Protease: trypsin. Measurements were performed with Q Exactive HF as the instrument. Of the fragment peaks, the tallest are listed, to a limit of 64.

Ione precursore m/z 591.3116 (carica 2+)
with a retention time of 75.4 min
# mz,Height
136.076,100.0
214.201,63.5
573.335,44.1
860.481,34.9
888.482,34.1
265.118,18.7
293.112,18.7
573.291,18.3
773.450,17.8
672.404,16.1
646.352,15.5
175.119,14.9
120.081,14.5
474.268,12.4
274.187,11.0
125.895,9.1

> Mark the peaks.
175.119: y1 | 274.187: y2 | 474.268: y4 | 573.335: y5 | 672.404: y6 | 773.450: y7 | 860.481: y8 | 136.076: Imm-Y

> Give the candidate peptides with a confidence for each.
ASYSTVVAEVR
Confidence: very high

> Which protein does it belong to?
Laminin subunit alpha-1 (LanA, A0A2B4SHC7), residues 1740 to 1750.

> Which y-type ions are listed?
y1, y2, y4, y5, y6, y7 and y8.

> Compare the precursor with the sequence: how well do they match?
The expected m/z is 591.3117, making the error -0.1 ppm.